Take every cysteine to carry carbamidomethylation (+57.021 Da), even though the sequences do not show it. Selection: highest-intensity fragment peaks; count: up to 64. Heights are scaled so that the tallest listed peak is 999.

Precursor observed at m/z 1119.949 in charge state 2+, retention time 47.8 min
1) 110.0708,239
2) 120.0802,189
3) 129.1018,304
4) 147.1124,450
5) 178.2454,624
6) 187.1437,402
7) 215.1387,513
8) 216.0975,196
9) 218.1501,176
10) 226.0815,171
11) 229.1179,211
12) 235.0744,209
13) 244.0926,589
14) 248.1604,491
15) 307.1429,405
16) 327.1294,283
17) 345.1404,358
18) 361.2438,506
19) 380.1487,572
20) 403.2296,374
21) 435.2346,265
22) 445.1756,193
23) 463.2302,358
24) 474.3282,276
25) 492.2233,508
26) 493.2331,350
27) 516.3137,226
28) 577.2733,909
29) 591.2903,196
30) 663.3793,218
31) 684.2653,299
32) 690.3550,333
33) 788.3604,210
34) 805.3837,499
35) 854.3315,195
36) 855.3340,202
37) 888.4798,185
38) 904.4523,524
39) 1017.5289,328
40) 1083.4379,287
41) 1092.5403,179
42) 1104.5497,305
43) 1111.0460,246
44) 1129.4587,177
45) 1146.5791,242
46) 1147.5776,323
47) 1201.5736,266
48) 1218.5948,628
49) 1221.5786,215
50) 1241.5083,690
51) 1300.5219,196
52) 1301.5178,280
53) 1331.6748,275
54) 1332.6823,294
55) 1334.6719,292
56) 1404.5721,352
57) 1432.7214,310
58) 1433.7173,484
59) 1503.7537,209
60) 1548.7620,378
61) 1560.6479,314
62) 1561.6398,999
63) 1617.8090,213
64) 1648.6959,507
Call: NETMDPFYGTGNDICDDFK - strong, 90%
Formula: C95H135N23O36S2
Intensity explained: 21%
Cleavages seen: 8 of 18
Order not shown by the fragments: N1-E2, M4-D5, P6-F7, G9-T10, G11-I14, C15-F18
Fragment ions: 120.0802 is imm(F), 129.1018 is y1-H2O, 147.1124 is y1, 216.0975 is a2, 226.0815 is b2-H2O, 244.0926 is b2, 327.1294 is b3-H2O, 345.1404 is b3, 684.2653 is y5, 1083.4379 is y9, 1241.5083 is y11, 1404.5721 is y12, 1648.6959 is y14

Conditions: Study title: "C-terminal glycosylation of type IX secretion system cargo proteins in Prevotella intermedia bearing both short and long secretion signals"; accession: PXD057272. Origin (species): Prevotella intermedia ATCC 25611 = DSM 20706. Sample details: strain: ATCC 25611; medium: brain-heart infusion and tryptic soy broth with hemin, vitamin K and cysteine; time: 24 h growth. Enzyme: trypsin. Acquired on Orbitrap Fusion Lumos with HCD.